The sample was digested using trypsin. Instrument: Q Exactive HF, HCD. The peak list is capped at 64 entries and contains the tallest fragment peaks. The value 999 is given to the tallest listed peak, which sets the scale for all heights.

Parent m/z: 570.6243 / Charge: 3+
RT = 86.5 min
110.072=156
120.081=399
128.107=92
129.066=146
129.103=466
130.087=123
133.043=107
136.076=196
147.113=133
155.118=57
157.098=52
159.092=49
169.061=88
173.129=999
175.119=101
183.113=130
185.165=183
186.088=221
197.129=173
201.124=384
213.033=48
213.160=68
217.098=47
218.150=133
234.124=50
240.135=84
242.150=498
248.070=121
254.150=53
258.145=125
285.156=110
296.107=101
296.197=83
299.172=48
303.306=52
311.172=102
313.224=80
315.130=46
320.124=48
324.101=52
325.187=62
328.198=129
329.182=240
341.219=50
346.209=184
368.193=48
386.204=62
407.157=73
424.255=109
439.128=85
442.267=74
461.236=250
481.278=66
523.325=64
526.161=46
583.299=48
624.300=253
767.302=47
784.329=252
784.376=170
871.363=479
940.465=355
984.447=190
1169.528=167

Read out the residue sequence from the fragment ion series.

A precursor at m/z 570.6243 with charge 3+ means a neutral mass of 1708.851 Da.

For the y series, read from the C-terminus and start from water plus a proton (19.018):
y1 147.113: +128.095 = K
y2 218.150: +71.037 = A
y3 346.209: +128.059 = Q
y4 461.236: +115.027 = D
y5 624.300: +163.064 = Y
y6 784.329: +160.029 = C(+57.02)
y7 871.363: +87.034 = S
y8 984.447: +113.084 = L/I
y10 1169.528: +185.081 = maybe A + N, or G + Q; order not shown
Last y ion to whole peptide (MH+): 540.33 = an open gap

With a proton (1.007) as the starting point, the b ladder from the N-terminus reads:
b 129.066: +128.059 = maybe Q, or A + G; order not shown
b 242.150: +113.084 = L/I
b 341.219: +99.069 = V
b 442.267: +101.048 = T

The complement of y 1169.528 lies 99.07 from b 442.267: V

So far the sequence reads [128.059]LVTV[185.081]LSC(cam)YDQAK, with masses in place of the unread parts. Mass does not tell L from I, so L stands for either.

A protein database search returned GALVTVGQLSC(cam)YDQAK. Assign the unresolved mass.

128.059: GA, 128.059 by calculation
185.081: GQ, 185.080 by calculation
Peptide mass: 1708.845 Da (calculated).

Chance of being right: 99%
Explained peaks: 147.113 is y1, 218.150 is y2, 346.209 is y3, 461.236 is y4, 624.300 is y5, 784.329 is y6, 871.363 is y7, 984.447 is y8, 1169.528 is y10, 129.066 is b2, 242.150 is b3, 341.219 is b4, 442.267 is b5, 129.103 is y1-H2O, 130.087 is y1-NH3, 201.124 is y2-NH3, 328.198 is y3-H2O, 329.182 is y3-NH3, 767.302 is y6-NH3, 424.255 is b5-H2O, 523.325 is b6-H2O, 313.224 is a4, 157.098 is internal VG, 185.165 is internal LV-CO, 186.088 is internal GQ, 213.160 is internal LV, 240.135 is internal TVG-H2O, 248.070 is internal SC(cam), 258.145 is internal TVG, 285.156 is internal VGQ, 296.107 is internal C(cam)Y-CO, 299.172 is internal GQL, 315.130 is internal DQA, 324.101 is internal C(cam)Y, 386.204 is internal TVGQ, 407.157 is internal YDQ, 439.128 is internal C(cam)YD, 526.161 is internal SC(cam)YD, 133.043 is C(cam) immonium, 136.076 is Y immonium